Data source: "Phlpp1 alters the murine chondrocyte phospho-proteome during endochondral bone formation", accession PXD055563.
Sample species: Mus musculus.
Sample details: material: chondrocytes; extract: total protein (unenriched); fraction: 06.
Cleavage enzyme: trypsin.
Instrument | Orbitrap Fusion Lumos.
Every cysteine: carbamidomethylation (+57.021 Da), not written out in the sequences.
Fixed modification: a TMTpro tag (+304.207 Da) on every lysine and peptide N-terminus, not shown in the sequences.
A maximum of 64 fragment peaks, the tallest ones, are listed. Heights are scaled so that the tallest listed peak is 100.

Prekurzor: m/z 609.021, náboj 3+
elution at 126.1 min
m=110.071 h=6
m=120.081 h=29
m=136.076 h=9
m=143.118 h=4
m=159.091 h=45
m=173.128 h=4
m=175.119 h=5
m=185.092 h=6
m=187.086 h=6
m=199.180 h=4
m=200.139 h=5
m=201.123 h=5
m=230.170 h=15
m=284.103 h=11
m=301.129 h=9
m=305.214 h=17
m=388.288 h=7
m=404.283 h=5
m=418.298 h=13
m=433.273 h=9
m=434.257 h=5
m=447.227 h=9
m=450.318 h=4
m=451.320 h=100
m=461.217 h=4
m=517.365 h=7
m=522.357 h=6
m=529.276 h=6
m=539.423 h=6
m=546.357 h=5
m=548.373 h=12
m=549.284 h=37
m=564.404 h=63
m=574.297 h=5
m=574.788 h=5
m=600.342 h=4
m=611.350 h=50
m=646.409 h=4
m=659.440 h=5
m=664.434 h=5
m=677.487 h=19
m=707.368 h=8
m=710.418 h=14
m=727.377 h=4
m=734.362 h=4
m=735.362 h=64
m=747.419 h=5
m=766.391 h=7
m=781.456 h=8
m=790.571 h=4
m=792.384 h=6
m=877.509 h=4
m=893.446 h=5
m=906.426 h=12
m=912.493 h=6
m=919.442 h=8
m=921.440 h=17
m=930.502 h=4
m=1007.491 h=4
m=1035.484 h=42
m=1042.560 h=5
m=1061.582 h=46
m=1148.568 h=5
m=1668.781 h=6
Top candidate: EDWWNLLLK [very high, 99%]
Modified residues: only the fixed ones; Elemental formula: C75[13C]14H135N15[15N]4O21; Theoretical neutral mass: 1824.0431 Da; Bond coverage: 8 of 8; Species: Mus musculus
Ions assigned:
m=110.071 h=6 [unknown]
m=120.081 h=29 [unknown]
m=136.076 h=9 [unknown]
m=143.118 h=4 [unknown]
m=159.091 h=45 [immonium W]
m=173.128 h=4 [unknown]
m=175.119 h=5 [unknown]
m=185.092 h=6 [unknown]
m=187.086 h=6 [unknown]
m=199.180 h=4 [unknown]
m=200.139 h=5 [unknown]
m=201.123 h=5 [unknown]
m=230.170 h=15 [unknown]
m=284.103 h=11 [unknown]
m=301.129 h=9 [int WN]
m=305.214 h=17 [whole tag]
m=388.288 h=7 [unknown]
m=404.283 h=5 [unknown]
m=418.298 h=13 [unknown]
m=433.273 h=9 [unknown]
m=434.257 h=5 [b(1)+]
m=447.227 h=9 [unknown]
m=450.318 h=4 [unknown]
m=451.320 h=100 [y(1)+]
m=461.217 h=4 [unknown]
m=517.365 h=7 [unknown]
m=522.357 h=6 [unknown]
m=529.276 h=6 [unknown]
m=539.423 h=6 [unknown]
m=546.357 h=5 [unknown]
m=548.373 h=12 [unknown]
m=549.284 h=37 [b(2)+]
m=564.404 h=63 [y(2)+]
m=574.297 h=5 [unknown]
m=574.788 h=5 [unknown]
m=600.342 h=4 [unknown]
m=611.350 h=50 [unknown]
m=646.409 h=4 [unknown]
m=659.440 h=5 [unknown]
m=664.434 h=5 [unknown]
m=677.487 h=19 [y(3)+]
m=707.368 h=8 [a(3)+]
m=710.418 h=14 [unknown]
m=727.377 h=4 [unknown]
m=734.362 h=4 [unknown]
m=735.362 h=64 [b(3)+]
m=747.419 h=5 [unknown]
m=766.391 h=7 [unknown]
m=781.456 h=8 [unknown]
m=790.571 h=4 [y(4)+]
m=792.384 h=6 [unknown]
m=877.509 h=4 [unknown]
m=893.446 h=5 [a(4)+]
m=906.426 h=12 [unknown]
m=912.493 h=6 [unknown]
m=919.442 h=8 [unknown]
m=921.440 h=17 [b(4)+]
m=930.502 h=4 [unknown]
m=1007.491 h=4 [a(5)+]
m=1035.484 h=42 [b(5)+]
m=1042.560 h=5 [unknown]
m=1061.582 h=46 [unknown]
m=1148.568 h=5 [b(6)+]
m=1668.781 h=6 [unknown]